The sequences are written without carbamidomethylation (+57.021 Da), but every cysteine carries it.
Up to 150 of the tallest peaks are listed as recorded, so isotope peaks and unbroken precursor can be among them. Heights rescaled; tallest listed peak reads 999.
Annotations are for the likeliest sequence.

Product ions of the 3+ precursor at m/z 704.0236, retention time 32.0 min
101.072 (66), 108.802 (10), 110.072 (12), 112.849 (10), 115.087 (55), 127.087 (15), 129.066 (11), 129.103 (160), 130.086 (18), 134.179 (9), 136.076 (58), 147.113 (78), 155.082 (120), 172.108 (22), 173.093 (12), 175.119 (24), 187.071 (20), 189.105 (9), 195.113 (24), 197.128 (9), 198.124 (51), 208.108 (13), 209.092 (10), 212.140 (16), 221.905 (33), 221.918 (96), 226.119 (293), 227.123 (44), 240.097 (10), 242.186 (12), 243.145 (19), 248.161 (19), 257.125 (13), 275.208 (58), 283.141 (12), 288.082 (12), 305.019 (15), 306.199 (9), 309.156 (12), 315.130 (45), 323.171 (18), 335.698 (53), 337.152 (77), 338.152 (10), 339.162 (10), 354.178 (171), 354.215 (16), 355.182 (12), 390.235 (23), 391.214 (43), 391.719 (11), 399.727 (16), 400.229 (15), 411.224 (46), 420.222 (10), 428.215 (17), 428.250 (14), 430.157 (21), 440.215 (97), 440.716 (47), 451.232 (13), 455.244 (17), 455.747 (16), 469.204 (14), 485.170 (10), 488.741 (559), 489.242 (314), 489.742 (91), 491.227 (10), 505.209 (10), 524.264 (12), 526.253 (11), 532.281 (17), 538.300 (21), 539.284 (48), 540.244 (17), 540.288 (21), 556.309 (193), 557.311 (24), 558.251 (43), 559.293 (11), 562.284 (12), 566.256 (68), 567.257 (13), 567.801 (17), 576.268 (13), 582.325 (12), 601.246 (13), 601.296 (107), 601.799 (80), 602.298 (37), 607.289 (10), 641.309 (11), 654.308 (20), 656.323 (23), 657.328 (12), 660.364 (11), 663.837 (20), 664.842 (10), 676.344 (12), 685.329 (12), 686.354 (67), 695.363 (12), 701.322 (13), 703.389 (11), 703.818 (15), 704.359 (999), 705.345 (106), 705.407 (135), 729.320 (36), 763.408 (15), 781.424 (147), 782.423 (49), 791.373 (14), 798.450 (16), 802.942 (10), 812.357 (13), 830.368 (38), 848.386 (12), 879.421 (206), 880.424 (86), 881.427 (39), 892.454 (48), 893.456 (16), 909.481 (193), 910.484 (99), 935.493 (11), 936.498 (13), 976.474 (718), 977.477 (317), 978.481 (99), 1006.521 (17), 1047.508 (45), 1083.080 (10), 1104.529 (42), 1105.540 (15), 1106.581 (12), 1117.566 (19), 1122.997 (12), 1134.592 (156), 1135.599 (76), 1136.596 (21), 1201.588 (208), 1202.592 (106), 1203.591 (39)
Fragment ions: 101.072: Imm-Q; 127.087: int(PG-CO); 129.066: int(GA); 129.103: y1-H2O; 130.086: y1-NH3; 136.076: Imm-Y; 147.113: y1; 155.082: int(PG); 187.071: int(GQ(+0.98)); 195.113: int(PP); 198.124: int(QP-CO); 226.119: int(QP); 227.123: int(QP) isotope; 242.186: b2; 248.161: y2; 257.125: int(QQ); 283.141: int(QPG); 315.130: int(GQ(+0.98)Q); 323.171: int(PPQ); 354.178: int(QPQ); 355.182: int(QPQ) isotope; 391.214: b7^2+; 391.719: b7^2+ isotope; 411.224: y3; 420.222: int(PGAPP); 428.215: int(IGQ(+0.98)Q); 428.250: b4; 440.215: y7^2+; 440.716: y7^2+ isotope; 451.232: int(PQQP); 455.244: b8^2+; 455.747: b8^2+ isotope; 469.204: int(PQQD); 488.741: y8^2+; 489.242: y8^2+ isotope; 489.742: y8^2+ 2nd isotope; 524.264: y9^2+; 526.253: y4; 532.281: b10^2+; 538.300: b5-H2O; 539.284: b5-NH3; 540.288: b5-NH3 isotope; 556.309: b5; 557.311: b5 isotope; 566.256: int(PPQQD); 567.257: int(PPQQD) isotope; 567.801: b11^2+; 601.296: y11^2+; 601.799: y11^2+ isotope; 602.298: y11^2+ 2nd isotope; 654.308: y5; 656.323: y12-H2O^2+; 729.320: int(PPQQDY); 763.408: b7-H2O; 781.424: b7; 782.423: b7 isotope; 879.421: y7; 880.424: y7 isotope; 881.427: y7 2nd isotope; 892.454: b8-NH3; 893.456: b8-NH3 isotope; 909.481: b8; 910.484: b8 isotope; 976.474: y8; 977.477: y8 isotope; 978.481: y8 2nd isotope; 1047.508: y9; 1104.529: y10; 1105.540: y10 isotope; 1117.566: b11-NH3; 1134.592: b11; 1135.599: b11 isotope; 1136.596: b11 2nd isotope; 1201.588: y11; 1202.592: y11 isotope; 1203.591: y11 2nd isotope
Call: KIGQ(+0.98)QPQQPGAPPQQDYTK
Estimated probability: 0.90
Not ruled out: KIGQQ(+0.98)PQQPGAPPQQDYTK (prob. 0.05)
Same sequence; the site is what is uncertain.
Modified residues: deamidation on Q4 | Molecular formula: C92H144N26O31 | Calculated mass: 2109.0491 Da | Precursor mass error: -0.1 ppm | Share of listed intensity explained: 71% | Bonds covered: 14 of 18 | Protein match: Far upstream element-binding protein 2 (KHSRP, Q92945) | Position in protein: 628-646 | Observed mass: 2109.049 Da

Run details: In terms of species, the sample is from Homo sapiens. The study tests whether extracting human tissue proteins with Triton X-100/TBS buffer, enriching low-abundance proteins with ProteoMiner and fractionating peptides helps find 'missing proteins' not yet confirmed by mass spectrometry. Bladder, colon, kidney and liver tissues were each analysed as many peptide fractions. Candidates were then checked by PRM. Experimental condition: material: bladder tissue; method: LC-MS/MS, Q Exactive HF. Proteins were digested with trypsin. Fragmentation by HCD.